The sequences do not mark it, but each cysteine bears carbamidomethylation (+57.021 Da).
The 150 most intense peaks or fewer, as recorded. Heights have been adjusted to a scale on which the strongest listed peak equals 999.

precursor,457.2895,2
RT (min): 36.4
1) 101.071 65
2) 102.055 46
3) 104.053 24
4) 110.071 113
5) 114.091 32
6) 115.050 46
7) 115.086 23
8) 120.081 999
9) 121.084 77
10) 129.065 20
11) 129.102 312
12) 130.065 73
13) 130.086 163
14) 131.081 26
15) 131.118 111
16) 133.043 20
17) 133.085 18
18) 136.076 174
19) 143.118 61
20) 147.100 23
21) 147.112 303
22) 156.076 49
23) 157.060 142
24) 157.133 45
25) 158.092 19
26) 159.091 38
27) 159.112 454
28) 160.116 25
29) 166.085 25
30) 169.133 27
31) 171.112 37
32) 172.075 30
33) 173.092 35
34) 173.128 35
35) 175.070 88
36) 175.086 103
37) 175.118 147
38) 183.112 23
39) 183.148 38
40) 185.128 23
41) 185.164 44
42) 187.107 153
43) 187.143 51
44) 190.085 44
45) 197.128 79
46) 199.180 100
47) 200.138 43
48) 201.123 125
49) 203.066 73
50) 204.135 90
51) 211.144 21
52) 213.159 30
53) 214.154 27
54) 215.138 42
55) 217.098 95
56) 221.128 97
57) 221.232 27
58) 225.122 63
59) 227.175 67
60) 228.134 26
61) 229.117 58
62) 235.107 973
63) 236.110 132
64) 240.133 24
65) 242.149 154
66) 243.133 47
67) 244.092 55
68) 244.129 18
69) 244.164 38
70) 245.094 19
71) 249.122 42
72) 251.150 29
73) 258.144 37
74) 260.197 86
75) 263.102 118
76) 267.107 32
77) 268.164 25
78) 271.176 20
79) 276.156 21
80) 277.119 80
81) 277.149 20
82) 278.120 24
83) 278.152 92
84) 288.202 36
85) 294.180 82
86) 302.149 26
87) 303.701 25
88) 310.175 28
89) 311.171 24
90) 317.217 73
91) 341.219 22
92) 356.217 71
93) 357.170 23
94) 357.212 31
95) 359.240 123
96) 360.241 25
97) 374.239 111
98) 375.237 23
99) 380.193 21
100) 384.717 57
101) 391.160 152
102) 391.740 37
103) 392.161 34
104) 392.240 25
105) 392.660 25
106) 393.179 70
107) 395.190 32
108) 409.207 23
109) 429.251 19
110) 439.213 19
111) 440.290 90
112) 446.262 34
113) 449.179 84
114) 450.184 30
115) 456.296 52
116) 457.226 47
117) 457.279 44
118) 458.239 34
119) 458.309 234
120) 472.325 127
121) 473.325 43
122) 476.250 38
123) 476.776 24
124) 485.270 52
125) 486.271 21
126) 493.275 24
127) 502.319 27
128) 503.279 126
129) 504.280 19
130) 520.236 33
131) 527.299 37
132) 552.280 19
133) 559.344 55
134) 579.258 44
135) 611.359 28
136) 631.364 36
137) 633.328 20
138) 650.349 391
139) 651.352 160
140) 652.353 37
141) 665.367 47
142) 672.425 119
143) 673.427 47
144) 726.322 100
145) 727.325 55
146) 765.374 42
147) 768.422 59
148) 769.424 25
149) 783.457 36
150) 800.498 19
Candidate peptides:
1) LQILEIGK (0.90)
Chemical formula: C42H76N10O12
Mass error: +0.0 ppm
Bond coverage: 6 of 7
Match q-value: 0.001
Measured neutral mass: 912.564 Da
Marked peaks:
101.071: imm Q
102.055: imm E
129.102: y1-H2O
130.086: y1-NH3
147.112: y1
187.107: y2-NH3
204.135: y2
214.154: a2
225.122: b2-NH3
242.149: b2
317.217: y3
391.740: y7-H2O++
392.240: y7-H2O++ 13C
446.262: y4
559.344: y5
672.425: y6
673.427: y6 13C
783.457: y7-NH3

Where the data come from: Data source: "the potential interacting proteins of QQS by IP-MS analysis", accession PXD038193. Species sampled: Arabidopsis thaliana. Experimental condition: material: anthers; time: flower stage 12-15; genotype: wild type; extract: anti-FLAG immunoprecipitation. The proteins were cleaved with trypsin. Tandem mass spectra were obtained on LTQ by means of HCD fragmentation.